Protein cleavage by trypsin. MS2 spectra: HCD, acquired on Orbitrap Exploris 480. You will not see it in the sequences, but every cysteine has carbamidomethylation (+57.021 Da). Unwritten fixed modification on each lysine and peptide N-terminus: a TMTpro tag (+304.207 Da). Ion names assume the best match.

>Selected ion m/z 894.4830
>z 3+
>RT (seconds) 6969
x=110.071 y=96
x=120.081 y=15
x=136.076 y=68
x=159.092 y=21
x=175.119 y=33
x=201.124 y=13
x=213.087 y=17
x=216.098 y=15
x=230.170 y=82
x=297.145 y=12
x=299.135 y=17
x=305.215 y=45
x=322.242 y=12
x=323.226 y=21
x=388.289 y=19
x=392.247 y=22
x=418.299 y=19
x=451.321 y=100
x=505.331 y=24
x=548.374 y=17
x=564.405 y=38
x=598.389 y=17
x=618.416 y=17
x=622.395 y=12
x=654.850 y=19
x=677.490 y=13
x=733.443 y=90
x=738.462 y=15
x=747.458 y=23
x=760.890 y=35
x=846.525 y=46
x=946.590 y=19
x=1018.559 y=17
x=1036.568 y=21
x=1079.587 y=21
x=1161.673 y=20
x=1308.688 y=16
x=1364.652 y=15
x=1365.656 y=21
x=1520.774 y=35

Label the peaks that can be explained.
- 175.119: y(1)
- 738.462: y(3)
- 1079.587: y(6)
- 1308.688: y(9)
- 654.850: y(9)++
- 1520.774: y(11)
- 760.890: y(11)++
- 392.247: b(1)
- 505.331: b(2)
- 618.416: b(3)
- 733.443: b(4)
- 846.525: b(5)
- 1161.673: b(8)
- 305.215: tag ion

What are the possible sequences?
- SLLDIISDPDAGTPEDKMR, 0.99

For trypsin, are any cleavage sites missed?
Cleavage was missed after K17, for a total of 1.

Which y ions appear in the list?
y1, y3, y6, y9 and y11.

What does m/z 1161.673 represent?
That peak, m/z 1161.673, is b(8): the first 8 residues (SLLDIISD), charge 1+.

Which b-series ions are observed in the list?
b1, b2, b3, b4, b5 and b8.